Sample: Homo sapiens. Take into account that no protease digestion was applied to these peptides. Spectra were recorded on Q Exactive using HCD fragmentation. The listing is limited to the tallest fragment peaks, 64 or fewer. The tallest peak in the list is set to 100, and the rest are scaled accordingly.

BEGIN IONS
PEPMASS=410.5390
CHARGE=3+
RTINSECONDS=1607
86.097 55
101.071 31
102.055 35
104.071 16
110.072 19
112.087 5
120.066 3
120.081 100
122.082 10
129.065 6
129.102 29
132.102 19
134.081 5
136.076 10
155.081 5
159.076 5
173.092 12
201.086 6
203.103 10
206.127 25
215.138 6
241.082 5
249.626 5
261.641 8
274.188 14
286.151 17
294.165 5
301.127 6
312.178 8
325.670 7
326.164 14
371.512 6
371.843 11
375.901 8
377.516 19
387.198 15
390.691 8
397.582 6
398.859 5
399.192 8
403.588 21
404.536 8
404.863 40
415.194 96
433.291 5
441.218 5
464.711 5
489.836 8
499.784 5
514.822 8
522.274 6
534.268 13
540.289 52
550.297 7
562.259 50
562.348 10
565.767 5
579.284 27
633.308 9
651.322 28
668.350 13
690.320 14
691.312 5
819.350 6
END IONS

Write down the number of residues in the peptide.
9 residues long.

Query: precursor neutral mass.
The m/z less the proton mass (1.00728), all multiplied by 3, is 1228.595 Da.

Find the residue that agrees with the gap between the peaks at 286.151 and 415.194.
The gap amounts to 129.043; the matching residue is glutamate (E) at residue mass 129.043.

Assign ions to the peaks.
101.07 is imm Q, 102.06 is imm E, 110.07 is imm H, 112.09 is imm R-17, 120.08 is imm F, 206.13 is y3(2+), 261.64 is y4-18(2+), 274.19 is y2, 286.15 is b2, 294.17 is internal HR, 325.67 is y5-18(2+), 326.16 is y5-17(2+), 387.20 is a3, 404.54 is prec-18(3+), 404.86 is prec-17(3+), 415.19 is b3, 522.27 is y4-18, 534.27 is a4, 540.29 is y4, 562.26 is b4, 651.32 is y5-17, 668.35 is y5, 690.32 is b5

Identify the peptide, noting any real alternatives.
  REEFQEHRV | 99%